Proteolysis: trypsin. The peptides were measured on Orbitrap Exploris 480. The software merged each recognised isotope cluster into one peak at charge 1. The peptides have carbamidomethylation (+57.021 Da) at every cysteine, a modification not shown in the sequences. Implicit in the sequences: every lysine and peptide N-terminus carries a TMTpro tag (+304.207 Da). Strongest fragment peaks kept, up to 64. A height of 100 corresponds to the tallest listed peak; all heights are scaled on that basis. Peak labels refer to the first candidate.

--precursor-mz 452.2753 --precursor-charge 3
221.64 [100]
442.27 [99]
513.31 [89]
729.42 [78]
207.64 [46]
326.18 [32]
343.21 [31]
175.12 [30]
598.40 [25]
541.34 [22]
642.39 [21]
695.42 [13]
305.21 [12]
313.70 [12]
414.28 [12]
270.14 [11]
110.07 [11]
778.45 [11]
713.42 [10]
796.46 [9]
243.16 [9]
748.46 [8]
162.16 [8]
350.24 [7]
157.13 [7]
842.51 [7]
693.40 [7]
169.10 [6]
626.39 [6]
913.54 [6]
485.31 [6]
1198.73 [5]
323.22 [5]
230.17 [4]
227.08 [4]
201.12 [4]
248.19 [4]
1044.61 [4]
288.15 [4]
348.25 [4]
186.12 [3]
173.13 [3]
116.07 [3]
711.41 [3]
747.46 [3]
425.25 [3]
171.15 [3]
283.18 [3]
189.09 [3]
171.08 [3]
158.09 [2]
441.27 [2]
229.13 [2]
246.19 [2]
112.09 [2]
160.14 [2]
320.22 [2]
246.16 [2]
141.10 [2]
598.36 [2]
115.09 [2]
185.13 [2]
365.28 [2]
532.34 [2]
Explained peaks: 175.12: y1 +R, 246.16: y2 +A, 343.21: y3 +P, 541.34: y5 +VV, 642.39: y6 +T, 729.42: y7 +S, 842.51: y8 +I, 442.27: b1 +H, 221.64: b1 2+, 513.31: b2 +A, 626.39: b3 +I, 313.70: b3 2+, 713.42: b4 +S, 913.54: b6 +TV, 158.09: y1-NH3, 229.13: y2-NH3, 326.18: y3-NH3, 425.25: y4-NH3, 711.41: y7-H2O, 695.42: b4-H2O, 796.46: b5-H2O, 414.28: a1, 485.31: a2, 598.40: a3, 141.10: PA-CO internal, 157.13: AI-CO internal, 169.10: PA internal, 171.08: ST-H2O internal, 173.13: IS-CO internal, 185.13: AI internal, 189.09: ST internal, 201.12: IS internal, 270.14: STV-H2O internal, 288.15: STV internal, 110.07: immonium H, 112.09: immonium R-NH3, 305.21: whole tag
Call: HAISTVVPAR
Estimated confidence: firm, 99%
Mods: only the fixed ones | Elemental formula: C54[13C]7H104N16[15N]2O16 | Mass error: -0.9 ppm | Explained intensity: 81% | Bond coverage: 9 of 9 | Residues the ladder does not order: none